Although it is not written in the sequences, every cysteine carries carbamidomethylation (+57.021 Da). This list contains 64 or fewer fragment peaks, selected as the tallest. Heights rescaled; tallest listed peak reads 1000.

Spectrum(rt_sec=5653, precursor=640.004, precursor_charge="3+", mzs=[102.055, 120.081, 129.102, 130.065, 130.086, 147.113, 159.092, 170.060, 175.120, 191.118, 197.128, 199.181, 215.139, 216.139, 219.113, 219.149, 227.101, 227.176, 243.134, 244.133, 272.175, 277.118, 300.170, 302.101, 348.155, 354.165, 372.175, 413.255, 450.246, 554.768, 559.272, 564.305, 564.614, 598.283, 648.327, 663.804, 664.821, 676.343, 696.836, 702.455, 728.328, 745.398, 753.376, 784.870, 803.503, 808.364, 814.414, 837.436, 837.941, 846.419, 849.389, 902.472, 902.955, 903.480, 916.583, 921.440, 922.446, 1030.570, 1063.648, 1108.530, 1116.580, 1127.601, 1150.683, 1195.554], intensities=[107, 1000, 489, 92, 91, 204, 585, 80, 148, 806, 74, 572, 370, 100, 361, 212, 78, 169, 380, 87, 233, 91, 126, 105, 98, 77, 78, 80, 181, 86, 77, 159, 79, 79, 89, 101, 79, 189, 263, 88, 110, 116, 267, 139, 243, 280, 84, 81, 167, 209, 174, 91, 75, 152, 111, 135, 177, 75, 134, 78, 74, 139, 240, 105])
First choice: LLWLM[+15.9949]ENVDDVKDAIK (prob. 90%)
Elemental formula: C86H140N20O27S; Explained intensity: 30%; Bonds covered: 7 of 15; Residues the ladder does not order: M5-E6, N7-V8, D9-I15
Assigned peaks: {"102.055": "immonium E", "129.102": "y1-H2O", "130.086": "y1-NH3", "147.113": "y1", "159.092": "immonium W", "199.181": "a2", "227.176": "b2", "413.255": "b3", "564.614": "y14+++", "696.836": "y12++", "753.376": "y13++", "814.414": "y14-CH4SO++", "846.419": "y14++", "902.955": "y15++", "903.480": "y8", "1116.580": "y10"}
Probable co-eluting peptide: AFELEMSWICEESKR (3+, m/z 638.96): y1 175.120, b2 219.113, b3 348.155, y5 648.327, y6 808.364, y7 921.440

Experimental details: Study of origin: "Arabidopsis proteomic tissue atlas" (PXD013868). Organism(s): Arabidopsis thaliana. Atlas of the proteome and phosphoproteome of 30 tissues of Arabidopsis thaliana Col-0, with protein complex profiling by size-exclusion chromatography in leaf, flower and root, and a seed protein chase experiment with cycloheximide or MG132 over 8 to 24 h. Each sample was deeply fractionated offline, so runs are fractions of samples. Conditions of this sample: strain: Columbia-0; genotype: wild type. enzyme=trypsin. Which instrument and fragmentation? Q Exactive HF and HCD.